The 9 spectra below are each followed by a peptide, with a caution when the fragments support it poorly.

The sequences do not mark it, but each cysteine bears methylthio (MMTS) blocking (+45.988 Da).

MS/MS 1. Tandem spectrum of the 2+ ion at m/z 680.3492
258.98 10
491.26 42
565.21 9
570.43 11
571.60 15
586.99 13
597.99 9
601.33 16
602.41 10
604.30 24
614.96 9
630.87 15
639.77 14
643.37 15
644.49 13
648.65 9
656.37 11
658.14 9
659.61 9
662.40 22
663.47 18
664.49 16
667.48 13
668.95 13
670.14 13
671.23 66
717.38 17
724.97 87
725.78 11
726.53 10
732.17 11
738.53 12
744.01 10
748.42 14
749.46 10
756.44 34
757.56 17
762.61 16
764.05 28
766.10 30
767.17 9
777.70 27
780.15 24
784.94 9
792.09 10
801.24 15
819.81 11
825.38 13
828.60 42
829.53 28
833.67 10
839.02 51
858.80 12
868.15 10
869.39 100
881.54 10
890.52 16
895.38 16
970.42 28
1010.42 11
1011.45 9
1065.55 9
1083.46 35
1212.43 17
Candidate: LEGDDLLLTIEE 95%
PTMs: none
Formula: C59H98N12O24
Protein match: Pyruvate carboxylase (BEMITA_LOCUS11534, A0A7S5HG27)
Precursor neutral mass: 1358.684 Da
Matched peaks: 258.98 y2-H2O; 491.26 y4; 604.30 y5; 643.37 b6; 671.23 precursor-H2O^2; 717.38 y6; 756.44 b7; 757.56 b7+i; 869.39 b8; 970.42 b9; 1065.55 b10-H2O; 1083.46 b10; 1212.43 b11

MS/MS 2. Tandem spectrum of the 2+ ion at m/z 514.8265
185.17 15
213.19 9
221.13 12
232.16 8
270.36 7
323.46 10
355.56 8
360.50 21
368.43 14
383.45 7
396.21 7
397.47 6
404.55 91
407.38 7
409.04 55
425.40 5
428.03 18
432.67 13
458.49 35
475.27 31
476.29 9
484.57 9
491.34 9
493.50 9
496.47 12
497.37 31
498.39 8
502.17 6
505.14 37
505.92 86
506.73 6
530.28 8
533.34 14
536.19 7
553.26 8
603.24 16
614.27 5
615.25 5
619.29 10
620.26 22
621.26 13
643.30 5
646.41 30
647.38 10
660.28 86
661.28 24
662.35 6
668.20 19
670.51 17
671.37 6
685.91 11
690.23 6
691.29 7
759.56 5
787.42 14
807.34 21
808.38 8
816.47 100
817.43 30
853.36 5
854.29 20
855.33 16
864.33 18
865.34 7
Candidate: IVGLINSGKK 70% or something else 30%
Precursor neutral mass: 1027.638 Da
Matched peaks: 185.17 a2; 213.19 b2; 270.36 b3; 383.45 b4; 409.04 y8^2; 458.49 y9^2; 496.47 b5; 505.92 precursor-H2O^2; 533.34 y5; 646.41 y6; 647.38 y6+i; 759.56 y7; 816.47 y8; 817.43 y8+i

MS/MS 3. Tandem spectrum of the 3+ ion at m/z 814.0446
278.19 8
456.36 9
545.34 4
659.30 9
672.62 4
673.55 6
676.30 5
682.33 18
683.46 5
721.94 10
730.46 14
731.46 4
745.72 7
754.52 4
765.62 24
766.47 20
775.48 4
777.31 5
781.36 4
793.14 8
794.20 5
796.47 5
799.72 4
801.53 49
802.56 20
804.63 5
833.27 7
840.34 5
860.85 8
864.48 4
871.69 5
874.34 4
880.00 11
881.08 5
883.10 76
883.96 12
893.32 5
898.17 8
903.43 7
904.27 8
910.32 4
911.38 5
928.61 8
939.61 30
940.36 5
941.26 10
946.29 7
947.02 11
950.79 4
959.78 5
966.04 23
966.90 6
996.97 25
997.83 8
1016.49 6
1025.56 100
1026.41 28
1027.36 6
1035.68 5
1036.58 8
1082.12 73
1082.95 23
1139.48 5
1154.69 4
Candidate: unassigned
Precursor neutral mass: 2439.112 Da

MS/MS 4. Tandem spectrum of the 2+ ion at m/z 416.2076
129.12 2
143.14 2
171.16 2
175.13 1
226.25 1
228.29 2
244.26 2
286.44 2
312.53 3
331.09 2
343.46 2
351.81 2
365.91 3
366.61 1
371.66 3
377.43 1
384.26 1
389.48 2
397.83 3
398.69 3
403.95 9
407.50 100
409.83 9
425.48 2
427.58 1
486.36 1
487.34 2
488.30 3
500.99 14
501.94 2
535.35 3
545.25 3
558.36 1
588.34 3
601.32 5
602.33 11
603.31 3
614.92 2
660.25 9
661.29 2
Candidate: NGGGGGASVR 55% or something else 45%
Precursor neutral mass: 830.401 Da
Matched peaks: 407.50 precursor-H2O^2; 660.25 y8; 661.29 y8+i

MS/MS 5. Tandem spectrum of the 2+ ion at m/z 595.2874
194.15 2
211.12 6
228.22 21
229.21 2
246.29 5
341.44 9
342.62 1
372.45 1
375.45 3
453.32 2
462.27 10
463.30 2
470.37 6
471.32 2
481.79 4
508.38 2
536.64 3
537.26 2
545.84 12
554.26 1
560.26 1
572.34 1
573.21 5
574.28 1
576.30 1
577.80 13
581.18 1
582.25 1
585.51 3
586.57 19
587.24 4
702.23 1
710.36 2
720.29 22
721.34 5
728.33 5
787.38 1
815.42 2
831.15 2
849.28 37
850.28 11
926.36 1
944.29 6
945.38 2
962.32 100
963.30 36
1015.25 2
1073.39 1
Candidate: not identified
Precursor neutral mass: 1188.560 Da

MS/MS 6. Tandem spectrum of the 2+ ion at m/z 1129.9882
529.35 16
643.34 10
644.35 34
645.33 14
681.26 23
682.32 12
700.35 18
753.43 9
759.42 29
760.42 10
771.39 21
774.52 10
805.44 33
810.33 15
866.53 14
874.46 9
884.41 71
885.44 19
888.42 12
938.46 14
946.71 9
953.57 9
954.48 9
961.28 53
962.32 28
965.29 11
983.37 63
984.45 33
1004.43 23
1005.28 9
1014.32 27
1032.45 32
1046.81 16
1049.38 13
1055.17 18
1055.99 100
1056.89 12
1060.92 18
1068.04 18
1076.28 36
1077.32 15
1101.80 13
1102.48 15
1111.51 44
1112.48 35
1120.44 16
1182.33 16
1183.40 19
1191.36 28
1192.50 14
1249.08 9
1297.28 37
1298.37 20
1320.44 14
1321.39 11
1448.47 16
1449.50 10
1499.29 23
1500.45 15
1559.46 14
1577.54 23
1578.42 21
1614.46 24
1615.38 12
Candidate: no confident match
Precursor neutral mass: 2257.962 Da

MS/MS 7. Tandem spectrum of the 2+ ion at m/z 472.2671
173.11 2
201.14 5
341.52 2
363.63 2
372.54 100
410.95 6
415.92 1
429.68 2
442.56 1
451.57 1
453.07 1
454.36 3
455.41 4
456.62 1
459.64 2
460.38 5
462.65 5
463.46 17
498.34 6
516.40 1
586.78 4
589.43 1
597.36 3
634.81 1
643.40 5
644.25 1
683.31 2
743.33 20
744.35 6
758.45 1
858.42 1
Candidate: LSPGTFPPK 75% or something else 25%
Precursor neutral mass: 942.520 Da
Matched peaks: 201.14 b2; 372.54 y7^2; 463.46 precursor-H2O^2; 743.33 y7; 744.35 y7+i

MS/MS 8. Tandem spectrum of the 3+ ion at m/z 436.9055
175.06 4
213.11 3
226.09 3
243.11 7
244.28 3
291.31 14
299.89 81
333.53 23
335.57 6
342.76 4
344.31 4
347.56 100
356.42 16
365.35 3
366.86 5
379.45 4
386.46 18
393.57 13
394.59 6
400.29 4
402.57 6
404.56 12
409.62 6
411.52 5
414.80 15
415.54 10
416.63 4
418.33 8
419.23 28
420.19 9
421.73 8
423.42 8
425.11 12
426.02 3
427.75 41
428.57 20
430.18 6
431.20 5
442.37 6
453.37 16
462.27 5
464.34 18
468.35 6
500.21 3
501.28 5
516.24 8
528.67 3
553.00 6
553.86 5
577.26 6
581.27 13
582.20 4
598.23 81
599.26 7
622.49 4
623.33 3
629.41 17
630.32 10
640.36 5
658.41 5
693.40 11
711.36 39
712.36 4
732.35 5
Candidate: RLTAPTAPDPNR 95%
PTMs: none
Formula: C55H93N19O18
Protein match: Zasp-like motif domain-containing protein (BEMITA_LOCUS12184, A0A9P0AMC1)
Precursor neutral mass: 1307.695 Da
Matched peaks: 175.06 y1; 299.89 y5^2; 347.56 b7-H2O^2 or b7-NH3^2; 356.42 b7^2; 404.56 b8^2; 425.11 b4-NH3 or y8-H2O^2; 442.37 b4; 453.37 b9-H2O^2; 501.28 y4; 581.27 y5-NH3; 582.20 y5-NH3+i; 598.23 y5; 599.26 y5+i; 640.36 b6; 693.40 b7-H2O; 711.36 b7; 712.36 b7+i

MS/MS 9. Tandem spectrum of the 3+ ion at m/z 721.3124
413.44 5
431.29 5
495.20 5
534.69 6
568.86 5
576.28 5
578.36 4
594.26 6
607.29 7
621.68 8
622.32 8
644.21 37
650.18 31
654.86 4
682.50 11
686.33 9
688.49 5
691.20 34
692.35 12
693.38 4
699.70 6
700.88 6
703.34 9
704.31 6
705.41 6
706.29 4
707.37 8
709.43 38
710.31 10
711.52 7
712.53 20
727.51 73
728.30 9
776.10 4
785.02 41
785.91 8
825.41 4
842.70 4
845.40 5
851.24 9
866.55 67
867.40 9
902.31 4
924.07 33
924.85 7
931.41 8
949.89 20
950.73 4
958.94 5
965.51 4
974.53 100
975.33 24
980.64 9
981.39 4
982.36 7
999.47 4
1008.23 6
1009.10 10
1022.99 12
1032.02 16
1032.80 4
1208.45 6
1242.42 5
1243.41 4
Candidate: no peptide assigned
Precursor neutral mass: 2160.915 Da

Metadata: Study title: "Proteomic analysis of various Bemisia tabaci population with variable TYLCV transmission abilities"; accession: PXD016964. Sample organism: Bemisia tabaci. Cleavage enzyme: trypsin. MS instrument: LTQ Orbitrap Velos. Expect fragment mass errors of up to 0.5 m/z.